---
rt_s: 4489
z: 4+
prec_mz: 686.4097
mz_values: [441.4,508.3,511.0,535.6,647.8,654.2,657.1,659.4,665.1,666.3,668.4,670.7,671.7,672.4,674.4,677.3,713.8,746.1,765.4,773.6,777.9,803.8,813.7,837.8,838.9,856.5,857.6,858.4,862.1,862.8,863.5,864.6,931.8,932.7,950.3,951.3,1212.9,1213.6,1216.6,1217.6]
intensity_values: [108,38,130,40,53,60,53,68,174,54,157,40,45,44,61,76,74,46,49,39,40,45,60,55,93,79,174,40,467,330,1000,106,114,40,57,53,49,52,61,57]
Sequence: [TMTpro]-SGK[TMTpro]PPLQNNEK[TMTpro]EGK[TMTpro], 95%
Modified residues: a TMTpro tag on the N-terminus, a TMTpro tag on K3, a TMTpro tag on K11 and a TMTpro tag on K14 | Formula: C96[13C]28H208N24[15N]8O35 | Precursor error: -3.1 ppm | Cleavages seen: 6 of 13 | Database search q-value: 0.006 | Taxon: Homo sapiens | Observed mass: 2741.610 Da | Order taken from the database: S1-K3, P4-L6, N9-E10, K11-E12, G13-K14
Peak annotations:
  441.4 b3++
  508.3 y2
  535.6 y4++
  657.1 y6++
  713.8 y7++
  777.9 y8++
  863.5 b3-H2O
  931.8 y11++

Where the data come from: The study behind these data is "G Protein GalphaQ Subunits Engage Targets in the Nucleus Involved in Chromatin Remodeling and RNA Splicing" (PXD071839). The sample material stems from Homo sapiens. Sample details: strain: HEK293A; material: cells; extract: streptavidin pulldown of biotinylated proteins; multiplexed conditions: Galphaq(Q209L)-TurboID, Galphaq(wild type)-TurboID, TurboID-CaaX control. The protease used was trypsin. The instrument was Orbitrap Fusion, and the fragmentation method was CID. The fragment scans are low resolution (about ±0.5 m/z).